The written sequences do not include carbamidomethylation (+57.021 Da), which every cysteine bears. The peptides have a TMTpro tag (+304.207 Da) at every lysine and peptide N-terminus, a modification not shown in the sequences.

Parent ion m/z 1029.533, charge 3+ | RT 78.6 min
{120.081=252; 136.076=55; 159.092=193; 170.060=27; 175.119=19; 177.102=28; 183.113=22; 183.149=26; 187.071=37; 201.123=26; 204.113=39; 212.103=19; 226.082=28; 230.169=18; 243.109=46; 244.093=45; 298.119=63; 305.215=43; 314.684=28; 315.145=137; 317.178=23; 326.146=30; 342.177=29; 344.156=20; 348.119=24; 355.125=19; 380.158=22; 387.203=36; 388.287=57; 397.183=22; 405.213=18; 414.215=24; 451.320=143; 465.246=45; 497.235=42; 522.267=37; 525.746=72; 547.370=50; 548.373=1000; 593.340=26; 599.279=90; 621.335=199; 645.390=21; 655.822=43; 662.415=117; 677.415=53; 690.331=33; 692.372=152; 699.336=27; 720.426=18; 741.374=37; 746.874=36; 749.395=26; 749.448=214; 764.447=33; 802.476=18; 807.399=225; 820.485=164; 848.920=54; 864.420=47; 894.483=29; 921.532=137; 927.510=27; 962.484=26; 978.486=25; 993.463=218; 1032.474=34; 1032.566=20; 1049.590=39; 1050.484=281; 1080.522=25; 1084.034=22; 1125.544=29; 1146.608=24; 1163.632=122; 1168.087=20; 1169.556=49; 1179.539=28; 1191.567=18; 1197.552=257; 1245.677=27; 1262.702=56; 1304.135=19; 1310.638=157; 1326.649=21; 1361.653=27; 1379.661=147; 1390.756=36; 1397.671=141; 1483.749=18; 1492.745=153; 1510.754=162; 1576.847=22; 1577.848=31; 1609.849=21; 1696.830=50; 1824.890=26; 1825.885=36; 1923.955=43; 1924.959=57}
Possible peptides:
  CGVADGEGFLSIWQVNQTASNPK [0.99]
Modified residues: only the fixed ones | Formula: C123[13C]14H214N32[15N]4O42S | Monoisotopic mass: 3085.5788 Da | Matched intensity: 80% | Backbone bonds with an ion: 22 of 22 | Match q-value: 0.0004 | Organism: Mus musculus | Residues the ladder does not order: none
Peak assignments:
m/z 120.081: immonium F
m/z 159.092: immonium W
m/z 183.113: internal-LS-H2O
m/z 187.071: internal-AD
m/z 201.123: internal-LS
m/z 212.103: internal-NP
m/z 243.109: internal-NQ
m/z 244.093: internal-ADG
m/z 305.215: tag ion
m/z 315.145: internal-WQ
m/z 326.146: internal-NQT-H2O
m/z 342.177: internal-QVN
m/z 344.156: internal-NQT
m/z 387.203: internal-SIW
m/z 405.213: internal-GFLS
m/z 414.215: internal-WQV
m/z 451.320: y1+
m/z 465.246: b1+
m/z 522.267: b2+
m/z 548.373: y2+
m/z 593.340: a3+
m/z 621.335: b3+
m/z 645.390: y3-NH3+
m/z 662.415: y3+
m/z 692.372: b4+
m/z 749.448: y4+
m/z 802.476: y5-H2O+
m/z 807.399: b5+
m/z 820.485: y5+
m/z 864.420: b6+
m/z 921.532: y6+
m/z 993.463: b7+
m/z 1032.474: b8-H2O+
m/z 1032.566: y7-NH3+
m/z 1049.590: y7+
m/z 1050.484: b8+
m/z 1146.608: y8-NH3+
m/z 1163.632: y8+
m/z 1169.556: a9+
m/z 1179.539: b9-H2O+
m/z 1197.552: b9+
m/z 1245.677: y9-NH3+
m/z 1262.702: y9+
m/z 1310.638: b10+
m/z 1379.661: b11-H2O+
m/z 1390.756: y10+
m/z 1397.671: b11+
m/z 1492.745: b12-H2O+
m/z 1510.754: b12+
m/z 1576.847: y11+
m/z 1577.848: y11+ 13C
m/z 1696.830: b13+
m/z 1824.890: b14+
m/z 1825.885: b14+ 13C
m/z 1923.955: b15+
m/z 1924.959: b15+ 13C

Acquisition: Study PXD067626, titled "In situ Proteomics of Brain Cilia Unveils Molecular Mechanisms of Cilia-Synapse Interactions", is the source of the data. Taxonomy: Mus musculus. The sample: extract: streptavidin-enriched biotinylated proteins; fraction: fraction 9. Enzyme used for proteolysis: trypsin. Ion dissociation was performed by HCD.